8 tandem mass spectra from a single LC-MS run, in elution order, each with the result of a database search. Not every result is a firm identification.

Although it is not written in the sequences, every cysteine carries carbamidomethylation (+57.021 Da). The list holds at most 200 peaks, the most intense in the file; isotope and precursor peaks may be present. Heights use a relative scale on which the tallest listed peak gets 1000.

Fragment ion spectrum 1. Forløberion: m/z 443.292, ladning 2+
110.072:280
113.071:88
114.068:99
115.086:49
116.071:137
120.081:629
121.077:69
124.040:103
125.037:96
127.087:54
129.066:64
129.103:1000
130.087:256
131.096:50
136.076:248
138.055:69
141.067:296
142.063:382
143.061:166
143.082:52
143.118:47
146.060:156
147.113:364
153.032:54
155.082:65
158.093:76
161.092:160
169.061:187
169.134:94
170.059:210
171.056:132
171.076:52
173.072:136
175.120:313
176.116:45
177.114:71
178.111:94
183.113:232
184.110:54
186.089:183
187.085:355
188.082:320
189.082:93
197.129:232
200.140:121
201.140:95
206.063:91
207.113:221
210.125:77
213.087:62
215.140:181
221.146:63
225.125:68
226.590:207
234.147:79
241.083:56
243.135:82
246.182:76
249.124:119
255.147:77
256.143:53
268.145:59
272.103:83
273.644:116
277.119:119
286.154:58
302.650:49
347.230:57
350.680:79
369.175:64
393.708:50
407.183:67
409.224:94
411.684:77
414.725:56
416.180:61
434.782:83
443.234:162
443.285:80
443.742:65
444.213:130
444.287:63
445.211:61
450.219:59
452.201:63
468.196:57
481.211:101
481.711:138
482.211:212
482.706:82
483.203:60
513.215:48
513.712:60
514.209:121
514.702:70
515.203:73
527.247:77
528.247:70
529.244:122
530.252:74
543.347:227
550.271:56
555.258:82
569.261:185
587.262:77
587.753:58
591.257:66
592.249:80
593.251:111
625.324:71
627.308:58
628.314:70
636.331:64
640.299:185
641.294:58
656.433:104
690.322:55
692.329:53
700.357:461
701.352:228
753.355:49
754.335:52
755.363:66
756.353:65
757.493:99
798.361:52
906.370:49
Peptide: KTLPVLSK
Conf.: tentative
Not ruled out: KTIPVLSK (tentative)
Leucine and isoleucine cannot be told apart here.
Measured neutral mass: 884.569 Da
Peak labels (first sequence): y1+ +K 147.113; y2+ +S 234.147; y3+ +L 347.230; y5+ +PV 543.347; y6+ +L 656.433; y7+ +T 757.493; y1-H2O+ 129.103; y1-NH3+ 130.087; y4-NH3++ 215.140; precursor-NH3++ 434.782

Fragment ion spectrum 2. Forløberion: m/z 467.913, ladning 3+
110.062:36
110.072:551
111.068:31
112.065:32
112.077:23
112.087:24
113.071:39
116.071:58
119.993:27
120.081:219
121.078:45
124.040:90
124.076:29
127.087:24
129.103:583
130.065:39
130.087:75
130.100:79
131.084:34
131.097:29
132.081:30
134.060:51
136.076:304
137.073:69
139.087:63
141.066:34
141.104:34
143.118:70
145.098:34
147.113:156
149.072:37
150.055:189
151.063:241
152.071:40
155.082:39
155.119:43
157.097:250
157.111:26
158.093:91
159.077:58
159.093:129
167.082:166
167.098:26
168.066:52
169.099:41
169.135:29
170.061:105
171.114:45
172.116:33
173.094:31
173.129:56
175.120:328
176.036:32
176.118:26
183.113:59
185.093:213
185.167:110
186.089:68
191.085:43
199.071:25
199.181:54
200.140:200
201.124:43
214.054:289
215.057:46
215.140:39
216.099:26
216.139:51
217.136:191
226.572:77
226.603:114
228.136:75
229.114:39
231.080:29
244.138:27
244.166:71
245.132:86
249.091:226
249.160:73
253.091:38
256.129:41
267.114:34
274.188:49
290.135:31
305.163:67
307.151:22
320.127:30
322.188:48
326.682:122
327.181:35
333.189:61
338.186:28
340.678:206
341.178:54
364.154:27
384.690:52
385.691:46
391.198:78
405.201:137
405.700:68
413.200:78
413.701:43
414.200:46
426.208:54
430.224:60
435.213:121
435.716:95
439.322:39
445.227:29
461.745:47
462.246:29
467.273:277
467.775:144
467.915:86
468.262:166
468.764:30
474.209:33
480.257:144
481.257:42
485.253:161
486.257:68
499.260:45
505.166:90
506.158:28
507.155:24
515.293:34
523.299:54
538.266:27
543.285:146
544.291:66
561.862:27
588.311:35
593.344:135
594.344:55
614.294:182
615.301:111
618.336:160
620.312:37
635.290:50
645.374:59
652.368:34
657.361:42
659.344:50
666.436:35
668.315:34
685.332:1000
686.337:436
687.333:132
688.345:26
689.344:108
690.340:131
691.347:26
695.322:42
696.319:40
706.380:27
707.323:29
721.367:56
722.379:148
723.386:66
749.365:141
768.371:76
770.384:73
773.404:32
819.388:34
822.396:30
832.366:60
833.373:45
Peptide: GRETVHELFGTR
Conf.: firm
Not ruled out: -
Mods: none | Bonds covered: 6 of 11 | Measured neutral mass: 1400.717 Da
Peak labels: y1+ +R 175.120; y3+ +GT 333.189; y3++ 167.098; y4+ +F 480.257; y5+ +L 593.344; y6+ +E 722.379; y7++ +H 430.224; b5+ 543.285; b6++ +H 340.678; b7++ +E 405.201; b8++ +L 461.745; y1-NH3+ 158.093; y4-H2O+ 462.246; b4-H2O+ 426.208; a5+ 515.293; precursor+++ 467.915; internal TVH 338.186; Imm-H 110.072; Imm-R-NH3 112.087; Imm-F 120.081; b6++ M+1 341.178; b7++ M+1 405.700; y4+ M+1 481.257; b5+ M+1 544.291; y5+ M+1 594.344; y6+ M+1 723.386

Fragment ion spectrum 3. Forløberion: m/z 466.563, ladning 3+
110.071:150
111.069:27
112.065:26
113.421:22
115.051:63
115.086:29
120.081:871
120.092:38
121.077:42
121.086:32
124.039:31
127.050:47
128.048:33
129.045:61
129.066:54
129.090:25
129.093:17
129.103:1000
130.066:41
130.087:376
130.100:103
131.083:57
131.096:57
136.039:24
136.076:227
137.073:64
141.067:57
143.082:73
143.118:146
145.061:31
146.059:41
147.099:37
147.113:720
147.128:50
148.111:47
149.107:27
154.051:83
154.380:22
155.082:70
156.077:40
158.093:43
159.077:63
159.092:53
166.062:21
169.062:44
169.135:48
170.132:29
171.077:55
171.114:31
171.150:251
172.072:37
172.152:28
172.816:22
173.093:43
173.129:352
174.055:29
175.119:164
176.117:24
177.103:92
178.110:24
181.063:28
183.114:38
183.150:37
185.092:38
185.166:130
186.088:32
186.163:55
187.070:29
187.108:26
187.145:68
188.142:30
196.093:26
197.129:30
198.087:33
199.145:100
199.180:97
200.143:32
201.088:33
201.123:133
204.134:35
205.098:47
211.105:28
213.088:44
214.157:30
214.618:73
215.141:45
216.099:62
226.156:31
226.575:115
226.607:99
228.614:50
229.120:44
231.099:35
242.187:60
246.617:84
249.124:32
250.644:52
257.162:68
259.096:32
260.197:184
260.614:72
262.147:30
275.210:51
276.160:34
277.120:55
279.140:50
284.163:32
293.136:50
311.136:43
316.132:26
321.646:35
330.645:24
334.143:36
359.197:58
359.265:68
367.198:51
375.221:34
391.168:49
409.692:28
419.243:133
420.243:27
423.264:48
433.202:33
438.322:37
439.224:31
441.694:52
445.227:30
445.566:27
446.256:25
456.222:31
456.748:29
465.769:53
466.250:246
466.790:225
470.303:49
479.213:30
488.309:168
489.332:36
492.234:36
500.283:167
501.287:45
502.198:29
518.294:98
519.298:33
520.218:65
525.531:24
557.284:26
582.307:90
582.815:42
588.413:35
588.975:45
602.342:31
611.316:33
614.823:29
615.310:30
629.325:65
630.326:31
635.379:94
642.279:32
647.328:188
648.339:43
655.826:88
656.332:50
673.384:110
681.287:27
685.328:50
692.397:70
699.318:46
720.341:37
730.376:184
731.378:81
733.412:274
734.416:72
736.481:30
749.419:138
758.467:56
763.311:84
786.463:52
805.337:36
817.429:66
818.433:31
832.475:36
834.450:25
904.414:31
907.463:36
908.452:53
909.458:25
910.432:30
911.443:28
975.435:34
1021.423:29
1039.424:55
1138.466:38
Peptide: SM[+15.9949]REEGGFEVIK
Conf.: firm
Not ruled out: -
Mods: oxidation on M2 | Bonds covered: 11 of 11 | Measured neutral mass: 1396.667 Da
Peak labels: y1+ +K 147.113; y2+ +I 260.197; y3+ +V 359.265; y4+ +E 488.309; y5+ +F 635.379; y6+ +G 692.397; y7+ +G 749.419; y10++ +REE 582.307; y11++ +M[+15.9949] 655.826; b3++ +SM[+15.9949]R 196.093; b4+ +E 520.218; b4++ 260.614; b7+ +EGG 763.311; b9+ +FE 1039.424; y1-H2O+ 129.103; y1-NH3+ 130.087; y2-H2O+ 242.187; y4-H2O+ 470.303; b2-CH4SO+ 171.077; b4-CH4SO+ 456.222; b5-H2O++ 316.132; precursor-CH4SO+++ 445.227; internal GFE 334.143; Imm-F 120.081; Imm-F M+1 121.086; precursor-CH4SO+++ M+1 445.566; y11++ M+1 656.332

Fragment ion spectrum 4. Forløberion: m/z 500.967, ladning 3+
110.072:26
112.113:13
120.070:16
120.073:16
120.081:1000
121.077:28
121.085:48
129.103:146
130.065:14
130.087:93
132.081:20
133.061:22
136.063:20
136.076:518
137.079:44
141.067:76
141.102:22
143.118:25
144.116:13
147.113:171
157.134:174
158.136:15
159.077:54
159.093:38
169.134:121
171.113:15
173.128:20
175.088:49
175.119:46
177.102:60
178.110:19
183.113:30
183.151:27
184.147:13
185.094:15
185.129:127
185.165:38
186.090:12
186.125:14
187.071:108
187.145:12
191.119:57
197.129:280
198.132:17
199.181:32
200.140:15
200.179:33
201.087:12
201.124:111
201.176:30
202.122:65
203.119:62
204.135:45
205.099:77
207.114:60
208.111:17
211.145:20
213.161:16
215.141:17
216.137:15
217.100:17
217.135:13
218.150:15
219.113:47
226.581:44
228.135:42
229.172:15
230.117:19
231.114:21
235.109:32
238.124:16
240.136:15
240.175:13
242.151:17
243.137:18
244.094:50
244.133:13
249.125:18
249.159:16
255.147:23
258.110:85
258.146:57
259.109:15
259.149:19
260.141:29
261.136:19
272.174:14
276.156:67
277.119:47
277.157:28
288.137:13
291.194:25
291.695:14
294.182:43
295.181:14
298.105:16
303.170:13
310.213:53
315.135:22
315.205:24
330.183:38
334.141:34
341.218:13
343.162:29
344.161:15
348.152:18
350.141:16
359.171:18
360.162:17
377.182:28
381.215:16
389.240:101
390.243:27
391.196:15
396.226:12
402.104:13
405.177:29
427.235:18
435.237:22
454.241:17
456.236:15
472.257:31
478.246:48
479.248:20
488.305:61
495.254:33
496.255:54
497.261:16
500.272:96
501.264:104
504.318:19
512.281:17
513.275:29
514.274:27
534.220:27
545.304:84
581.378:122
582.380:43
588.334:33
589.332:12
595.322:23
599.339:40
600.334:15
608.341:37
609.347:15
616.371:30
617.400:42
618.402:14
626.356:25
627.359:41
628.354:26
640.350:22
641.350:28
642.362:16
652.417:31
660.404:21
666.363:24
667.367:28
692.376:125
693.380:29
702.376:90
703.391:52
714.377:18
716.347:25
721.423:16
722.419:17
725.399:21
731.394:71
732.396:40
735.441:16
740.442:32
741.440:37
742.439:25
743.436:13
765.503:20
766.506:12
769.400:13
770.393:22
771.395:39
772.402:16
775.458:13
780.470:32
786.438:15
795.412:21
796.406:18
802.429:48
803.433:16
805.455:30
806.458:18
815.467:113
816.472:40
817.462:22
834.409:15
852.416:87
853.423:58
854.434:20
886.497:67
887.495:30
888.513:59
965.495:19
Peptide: KLVYLYLINYAK
Conf.: good
Not ruled out: -
Mods: none | Bonds covered: 8 of 11 | Measured neutral mass: 1499.879 Da
Peak labels: y1+ +K 147.113; y2+ +A 218.150; y3+ +Y 381.215; y4+ +N 495.254; y5+ +I 608.341; y6+ +L 721.423; b4+ 504.318; b5+ +L 617.400; b6+ +Y 780.470; b10++ 642.362; y1-H2O+ 129.103; y1-NH3+ 130.087; y2-H2O+ 200.140; y2-NH3+ 201.124; Imm-Y 136.076; Imm-Y M+1 137.079; y5+ M+1 609.347; b5+ M+1 618.402

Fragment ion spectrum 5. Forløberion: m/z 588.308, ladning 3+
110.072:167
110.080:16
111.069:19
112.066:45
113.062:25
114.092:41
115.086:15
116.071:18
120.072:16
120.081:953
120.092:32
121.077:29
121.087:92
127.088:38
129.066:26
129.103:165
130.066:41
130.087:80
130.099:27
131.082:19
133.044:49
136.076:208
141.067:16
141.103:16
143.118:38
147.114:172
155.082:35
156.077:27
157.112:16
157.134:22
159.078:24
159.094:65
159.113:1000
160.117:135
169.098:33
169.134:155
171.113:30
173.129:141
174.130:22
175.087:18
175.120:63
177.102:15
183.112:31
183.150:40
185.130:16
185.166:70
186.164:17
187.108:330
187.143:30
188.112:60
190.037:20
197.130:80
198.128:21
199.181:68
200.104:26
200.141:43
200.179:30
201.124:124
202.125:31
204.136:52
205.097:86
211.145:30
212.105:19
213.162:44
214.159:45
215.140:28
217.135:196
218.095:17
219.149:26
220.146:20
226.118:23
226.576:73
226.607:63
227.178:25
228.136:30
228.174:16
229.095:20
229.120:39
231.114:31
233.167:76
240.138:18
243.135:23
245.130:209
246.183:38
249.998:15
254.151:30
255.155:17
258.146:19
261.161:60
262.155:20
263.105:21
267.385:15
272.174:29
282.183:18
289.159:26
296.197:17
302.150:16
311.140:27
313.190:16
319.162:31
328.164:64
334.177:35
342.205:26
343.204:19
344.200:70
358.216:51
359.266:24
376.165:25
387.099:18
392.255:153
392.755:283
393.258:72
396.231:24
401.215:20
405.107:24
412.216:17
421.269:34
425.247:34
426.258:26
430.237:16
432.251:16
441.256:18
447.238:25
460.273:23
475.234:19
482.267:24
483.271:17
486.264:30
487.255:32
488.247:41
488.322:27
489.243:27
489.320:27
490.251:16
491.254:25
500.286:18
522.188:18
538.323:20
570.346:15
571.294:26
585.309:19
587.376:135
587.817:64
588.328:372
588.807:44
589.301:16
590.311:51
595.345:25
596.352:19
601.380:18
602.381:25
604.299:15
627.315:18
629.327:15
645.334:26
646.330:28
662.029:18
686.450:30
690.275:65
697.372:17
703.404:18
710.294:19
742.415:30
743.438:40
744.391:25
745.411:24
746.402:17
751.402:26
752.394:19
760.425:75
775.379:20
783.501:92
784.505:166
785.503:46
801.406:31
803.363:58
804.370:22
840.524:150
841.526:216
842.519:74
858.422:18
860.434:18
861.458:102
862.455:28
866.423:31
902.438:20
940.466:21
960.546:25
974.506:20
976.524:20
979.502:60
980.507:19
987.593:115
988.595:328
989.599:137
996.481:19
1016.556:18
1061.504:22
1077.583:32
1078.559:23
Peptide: AGYDDPAIVTGIGTIDGK
Conf.: good
Not ruled out: -
Mods: none | Bonds covered: 12 of 17 | Measured neutral mass: 1761.902 Da
Peak labels: y1+ +K 147.114; y2+ +G 204.136; y3+ +D 319.162; y4+ +I 432.251; y6+ +GT 590.311; y7+ +I 703.404; y8+ +G 760.425; y10+ +VT 960.546; b2+ +AG 129.066; b5+ +YDD 522.188; b7+ +PA 690.275; b8+ +I 803.363; b9+ +V 902.438; y1-H2O+ 129.103; y1-NH3+ 130.087; y2-NH3+ 187.108; y5-H2O++ 258.146; y7-H2O++ 343.204; y8-H2O+ 742.415; Imm-Y 136.076; y2-NH3+ M+1 188.112; b8+ M+1 804.370
Probable co-eluting peptide: SVFGPVVEIVK/2 at m/z 587.35, with y2+ 246.183; b3+ 334.177; y3+ 359.266; y5+ 587.376; y6+ 686.450; y7+ 783.501; y8+ 840.524; y9+ 987.593

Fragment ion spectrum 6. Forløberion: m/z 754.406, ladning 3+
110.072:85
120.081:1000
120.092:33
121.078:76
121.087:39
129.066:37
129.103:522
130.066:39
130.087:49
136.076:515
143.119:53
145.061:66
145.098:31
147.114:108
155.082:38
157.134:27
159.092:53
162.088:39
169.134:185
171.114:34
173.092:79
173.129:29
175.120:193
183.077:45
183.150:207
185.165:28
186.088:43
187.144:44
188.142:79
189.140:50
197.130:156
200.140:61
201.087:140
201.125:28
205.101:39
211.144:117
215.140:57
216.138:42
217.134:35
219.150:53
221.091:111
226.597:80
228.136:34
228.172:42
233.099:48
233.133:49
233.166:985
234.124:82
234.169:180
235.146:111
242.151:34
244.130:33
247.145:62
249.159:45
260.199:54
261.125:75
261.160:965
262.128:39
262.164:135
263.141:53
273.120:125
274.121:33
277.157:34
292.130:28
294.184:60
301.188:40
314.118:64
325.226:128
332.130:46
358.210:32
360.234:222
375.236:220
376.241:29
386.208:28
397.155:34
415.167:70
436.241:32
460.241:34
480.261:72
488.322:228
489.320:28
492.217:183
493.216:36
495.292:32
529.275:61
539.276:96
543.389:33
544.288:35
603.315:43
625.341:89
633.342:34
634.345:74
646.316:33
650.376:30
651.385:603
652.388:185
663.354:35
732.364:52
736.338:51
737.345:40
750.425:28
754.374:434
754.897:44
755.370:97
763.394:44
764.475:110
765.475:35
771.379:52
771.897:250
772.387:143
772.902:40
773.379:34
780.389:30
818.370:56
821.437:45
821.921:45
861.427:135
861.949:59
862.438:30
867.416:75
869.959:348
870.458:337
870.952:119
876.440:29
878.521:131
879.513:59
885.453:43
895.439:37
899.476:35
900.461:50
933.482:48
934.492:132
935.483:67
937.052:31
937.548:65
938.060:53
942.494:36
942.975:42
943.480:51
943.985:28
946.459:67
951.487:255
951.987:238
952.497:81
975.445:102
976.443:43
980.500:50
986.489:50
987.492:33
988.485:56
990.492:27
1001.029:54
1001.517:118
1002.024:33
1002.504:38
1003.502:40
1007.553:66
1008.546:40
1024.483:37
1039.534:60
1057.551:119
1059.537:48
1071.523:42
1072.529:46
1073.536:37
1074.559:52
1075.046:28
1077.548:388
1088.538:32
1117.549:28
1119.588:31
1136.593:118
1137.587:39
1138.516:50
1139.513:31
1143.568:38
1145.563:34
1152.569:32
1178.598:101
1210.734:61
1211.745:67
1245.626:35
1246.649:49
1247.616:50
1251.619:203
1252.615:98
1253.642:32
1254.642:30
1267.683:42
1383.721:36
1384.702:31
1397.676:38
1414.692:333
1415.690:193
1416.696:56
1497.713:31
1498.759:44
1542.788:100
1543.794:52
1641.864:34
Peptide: LFVYPVKYDEENIYISIR
Conf.: firm
Not ruled out: -
Mods: none | Bonds covered: 16 of 17 | Measured neutral mass: 2260.196 Da
Peak labels: y1+ +R 175.120; y3+ +SI 375.236; y4+ +I 488.322; y5+ +Y 651.385; y6+ +I 764.475; y7+ +N 878.521; y8+ +E 1007.553; y9+ +E 1136.593; y10+ +D 1251.619; y11+ +Y 1414.692; y12+ +K 1542.788; y12++ 771.897; y13+ +V 1641.864; y13++ 821.437; y14++ +P 869.959; y15++ +Y 951.487; y16++ +V 1001.029; y17++ +F 1074.559; b2+ +LF 261.160; b3+ +V 360.234; y3-NH3+ 358.210; y11-NH3+ 1397.676; y15-H2O++ 942.494; y15-NH3++ 942.975; b15-NH3++ 935.483; a2+ 233.166; internal PV-CO 169.134; internal IS-CO 173.129; internal PV 197.130; internal NI-CO 200.140; internal IS 201.125; internal FV-CO 219.150; internal NI 228.136; internal VK 228.172; internal VY-CO 235.146; internal FV 247.145; internal IY-CO 249.159; internal YP 261.125; internal VY 263.141; internal IY 277.157; internal PVK 325.226; internal PVKYD 603.315; internal PVKYDE 732.364; Imm-F 120.081; Imm-Y 136.076; a2+ M+1 234.169; b2+ M+1 262.164; y3+ M+1 376.241; y5+ M+1 652.388; y6+ M+1 765.475; y14++ M+1 870.458; y14++ M+2 870.952; y15-NH3++ M+1 943.480; y15-NH3++ M+2 943.985; y15++ M+1 951.987; y9+ M+1 1137.587; y10+ M+1 1252.615; y11+ M+1 1415.690; y11+ M+2 1416.696; y12+ M+1 1543.794
Probable co-eluting peptide: EAMTPLSEFEDKL/2 at m/z 755.37, with b2+ 201.087; y2+ 260.199; b3+ 332.130; y7+ 867.416; y8+ 980.500; y9+ 1077.548; y10+ 1178.598

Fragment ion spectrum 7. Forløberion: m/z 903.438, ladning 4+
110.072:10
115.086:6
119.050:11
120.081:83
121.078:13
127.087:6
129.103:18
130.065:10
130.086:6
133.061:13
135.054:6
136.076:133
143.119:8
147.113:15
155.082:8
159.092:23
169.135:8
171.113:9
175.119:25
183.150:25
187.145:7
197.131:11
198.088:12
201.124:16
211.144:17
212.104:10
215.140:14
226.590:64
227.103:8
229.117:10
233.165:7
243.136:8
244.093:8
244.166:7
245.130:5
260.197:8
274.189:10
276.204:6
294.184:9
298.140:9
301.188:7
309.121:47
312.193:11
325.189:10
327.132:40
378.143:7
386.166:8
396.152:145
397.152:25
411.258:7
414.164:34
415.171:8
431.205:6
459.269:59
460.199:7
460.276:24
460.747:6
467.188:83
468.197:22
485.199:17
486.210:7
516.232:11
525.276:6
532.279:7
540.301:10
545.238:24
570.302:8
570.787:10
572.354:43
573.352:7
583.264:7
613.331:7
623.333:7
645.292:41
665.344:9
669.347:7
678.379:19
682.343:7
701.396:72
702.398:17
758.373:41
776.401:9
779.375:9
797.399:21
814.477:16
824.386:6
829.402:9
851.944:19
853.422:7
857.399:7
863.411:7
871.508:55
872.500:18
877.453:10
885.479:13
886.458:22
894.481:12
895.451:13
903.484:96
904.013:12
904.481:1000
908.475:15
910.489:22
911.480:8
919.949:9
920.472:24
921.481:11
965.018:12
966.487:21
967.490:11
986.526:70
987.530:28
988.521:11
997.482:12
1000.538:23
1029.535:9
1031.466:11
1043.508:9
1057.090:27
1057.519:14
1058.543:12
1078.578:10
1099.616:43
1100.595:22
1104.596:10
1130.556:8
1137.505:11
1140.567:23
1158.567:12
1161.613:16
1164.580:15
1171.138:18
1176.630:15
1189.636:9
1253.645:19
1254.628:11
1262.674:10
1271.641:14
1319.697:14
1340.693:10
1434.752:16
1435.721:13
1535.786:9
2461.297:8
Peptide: [-17.0265]-QSQSAPLTVEEQIM[+15.9949]TIYTGTNGYLDGLEIGQVR
Conf.: good
Not ruled out: -
Mods: cyclisation to pyroglutamate on the N-terminus and oxidation on M14 | Bonds covered: 15 of 32 | Species: Arabidopsis thaliana | Measured neutral mass: 3609.723 Da
Peak labels: y1+ +R 175.119; y2+ +V 274.189; y4+ +GQ 459.269; y5+ +I 572.354; y6+ +E 701.396; y7+ +L 814.477; y8+ +G 871.508; y9+ +D 986.526; y10+ +L 1099.616; y11+ +Y 1262.674; y12+ +G 1319.697; b3+ +[-17.0265]-QSQ 327.132; b4+ +S 414.164; b5+ +A 485.199; b9+ 895.451; y11-NH3++ 623.333; y17-NH3++ 919.949; b3-H2O+ 309.121; b4-H2O+ 396.152; b5-H2O+ 467.188; b9-H2O+ 877.453; a4+ 386.166; internal GL-CO 143.119; internal GL 171.113; internal PL-CO 183.150; internal LT-CO 187.145; internal LT-H2O 197.131; internal TV 201.124; internal PL 211.144; internal LT 215.140; internal LE 243.136; internal PLT-H2O 294.184; internal PLT 312.193; internal PLTV 411.258; internal PLTVE 540.301; internal PLTVEE 669.347; Imm-Y 136.076; b4-H2O+ M+1 397.152; b4+ M+1 415.171; y4+ M+1 460.276; y5+ M+1 573.352; y6+ M+1 702.398; y9+ M+1 987.530

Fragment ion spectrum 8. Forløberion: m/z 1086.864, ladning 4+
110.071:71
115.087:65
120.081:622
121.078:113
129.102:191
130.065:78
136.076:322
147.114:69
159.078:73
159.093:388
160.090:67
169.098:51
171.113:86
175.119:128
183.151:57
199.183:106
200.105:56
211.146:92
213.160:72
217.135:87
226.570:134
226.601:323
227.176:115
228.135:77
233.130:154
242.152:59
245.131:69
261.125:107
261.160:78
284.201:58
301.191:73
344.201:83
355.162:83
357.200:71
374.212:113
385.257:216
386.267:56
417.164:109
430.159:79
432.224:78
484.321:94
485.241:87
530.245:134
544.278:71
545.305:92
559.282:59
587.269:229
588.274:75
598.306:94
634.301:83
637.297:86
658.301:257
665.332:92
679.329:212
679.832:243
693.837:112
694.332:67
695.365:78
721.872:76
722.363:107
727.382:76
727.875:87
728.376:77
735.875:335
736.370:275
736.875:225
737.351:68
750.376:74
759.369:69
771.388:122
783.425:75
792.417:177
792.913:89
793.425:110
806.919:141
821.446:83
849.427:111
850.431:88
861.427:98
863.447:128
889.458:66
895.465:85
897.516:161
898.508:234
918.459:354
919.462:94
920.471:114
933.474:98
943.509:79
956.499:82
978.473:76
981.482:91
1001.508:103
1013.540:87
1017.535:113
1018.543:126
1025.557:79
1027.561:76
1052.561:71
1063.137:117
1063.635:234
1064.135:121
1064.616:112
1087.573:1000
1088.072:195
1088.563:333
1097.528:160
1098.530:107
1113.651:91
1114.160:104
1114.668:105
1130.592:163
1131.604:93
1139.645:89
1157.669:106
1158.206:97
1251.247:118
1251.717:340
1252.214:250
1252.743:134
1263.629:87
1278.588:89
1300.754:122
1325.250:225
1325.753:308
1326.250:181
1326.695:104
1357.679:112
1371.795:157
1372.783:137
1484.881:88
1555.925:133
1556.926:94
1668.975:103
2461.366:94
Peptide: EGENPMKTPLPYIIIFGMSTPFVILAIAFANGWIKVPIR
Conf.: good
Not ruled out: -
Mods: none | Bonds covered: 15 of 38 | Measured neutral mass: 4343.427 Da
Peak labels: y1+ +R 175.119; y3+ +PI 385.257; y4+ +V 484.321; y11+ 1300.754; y12+ +A 1371.795; y13+ +I 1484.881; y14+ +A 1555.925; y15+ +L 1668.975; y19++ 1063.137; y20++ +T 1113.651; b4+ 430.159; b10+ 1097.528; b12++ +PY 679.329; b13++ +I 735.875; b14++ +I 792.417; a2+ 159.078; internal PFV 344.201; internal LPY 374.212; Imm-F 120.081; Imm-Y 136.076; Imm-W 159.093; b12++ M+1 679.832; b13++ M+1 736.370; b13++ M+2 736.875; b14++ M+1 792.913; y19++ M+1 1063.635; y19++ M+2 1064.135; b10+ M+1 1098.530; y20++ M+1 1114.160; y20++ M+2 1114.668; y14+ M+1 1556.926

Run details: Sample from Arabidopsis thaliana. The protease here was trypsin. Data were collected with HCD fragmentation on Orbitrap Exploris 240.